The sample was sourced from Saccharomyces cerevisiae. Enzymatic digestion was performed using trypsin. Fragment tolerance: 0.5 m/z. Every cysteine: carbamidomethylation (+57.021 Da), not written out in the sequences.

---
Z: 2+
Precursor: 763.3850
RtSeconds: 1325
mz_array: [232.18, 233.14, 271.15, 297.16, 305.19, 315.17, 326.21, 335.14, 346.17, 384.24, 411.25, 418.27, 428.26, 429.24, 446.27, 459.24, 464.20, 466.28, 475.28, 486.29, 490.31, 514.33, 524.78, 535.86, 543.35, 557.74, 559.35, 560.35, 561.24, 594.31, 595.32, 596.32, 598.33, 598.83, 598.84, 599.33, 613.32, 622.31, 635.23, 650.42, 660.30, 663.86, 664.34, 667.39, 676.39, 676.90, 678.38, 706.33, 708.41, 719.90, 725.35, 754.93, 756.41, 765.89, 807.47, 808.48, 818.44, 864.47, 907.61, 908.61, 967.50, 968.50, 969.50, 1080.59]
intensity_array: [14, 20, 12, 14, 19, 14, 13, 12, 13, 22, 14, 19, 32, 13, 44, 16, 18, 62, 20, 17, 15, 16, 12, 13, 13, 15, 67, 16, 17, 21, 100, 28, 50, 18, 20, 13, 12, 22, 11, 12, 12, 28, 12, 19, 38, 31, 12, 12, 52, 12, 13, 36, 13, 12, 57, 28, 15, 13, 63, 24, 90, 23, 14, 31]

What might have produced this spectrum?
SSTGLLCVIEFSGR
Posterior probability: 0.99
Other candidates: none in contention

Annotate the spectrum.
| m/z | ion |
|---|---|
| 232.18 | y2+ |
| 305.19 | a4+ |
| 315.17 | b4-H2O+ |
| 418.27 | a5+ |
| 428.26 | b5-H2O+ |
| 429.24 | b5-H2O+ 13C |
| 446.27 | b5+ |
| 466.28 | y4+ |
| 559.35 | b6+ |
| 560.35 | b6+ 13C |
| 595.32 | y5+ |
| 596.32 | y5+ 13C |
| 676.39 | y12++ |
| 708.41 | y6+ |
| 719.90 | y13++ |
| 807.47 | y7+ |
| 808.48 | y7+ 13C |
| 818.44 | b8+ |
| 967.50 | y8+ |
| 968.50 | y8+ 13C |
| 1080.59 | y9+ |

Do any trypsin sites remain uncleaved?
No.

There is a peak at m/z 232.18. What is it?
The signal at m/z 232.18 is annotated y2+: the last 2 residues (GR), charge 1+.

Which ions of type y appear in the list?
y2, y4, y5, y6, y7, y8, y9, y12 and y13.